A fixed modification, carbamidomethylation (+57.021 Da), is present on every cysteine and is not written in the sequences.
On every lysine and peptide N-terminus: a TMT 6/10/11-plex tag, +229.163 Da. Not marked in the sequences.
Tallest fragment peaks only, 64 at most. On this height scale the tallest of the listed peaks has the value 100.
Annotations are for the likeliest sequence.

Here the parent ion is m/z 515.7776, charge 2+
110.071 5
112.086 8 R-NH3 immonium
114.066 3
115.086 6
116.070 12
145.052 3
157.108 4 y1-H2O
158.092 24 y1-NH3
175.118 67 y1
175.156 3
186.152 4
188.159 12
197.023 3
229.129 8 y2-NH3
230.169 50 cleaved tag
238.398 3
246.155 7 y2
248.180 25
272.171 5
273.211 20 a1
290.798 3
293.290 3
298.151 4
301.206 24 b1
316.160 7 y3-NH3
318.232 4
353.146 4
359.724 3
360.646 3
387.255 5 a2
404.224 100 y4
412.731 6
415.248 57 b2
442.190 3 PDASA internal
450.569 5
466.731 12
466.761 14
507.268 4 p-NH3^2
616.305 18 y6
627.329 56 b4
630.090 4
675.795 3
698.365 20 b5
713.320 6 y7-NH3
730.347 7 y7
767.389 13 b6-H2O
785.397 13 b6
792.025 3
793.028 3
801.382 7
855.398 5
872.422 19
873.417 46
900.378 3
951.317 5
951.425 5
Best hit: ANPDASAR
P(correct): 0.99
Other possibilities: none in contention
PTMs: only the fixed ones
Mass error: +0.0 ppm
Explained intensity: 68%
Bonds covered: 6 of 7
From protein: E1 ubiquitin-activating enzyme (CHLRE_09g386400v5, A8J1C1)
Protein positions: 679-686
Taxon: Chlamydomonas reinhardtii
Stretches of unproven order: P3-D4

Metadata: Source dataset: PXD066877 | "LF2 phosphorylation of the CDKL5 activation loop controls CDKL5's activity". The biological source of the sample is Chlamydomonas reinhardtii. Sample conditions: method: TMT 6-plex, Q Exactive Plus. The sample was digested using trypsin. The data were collected using HCD fragmentation.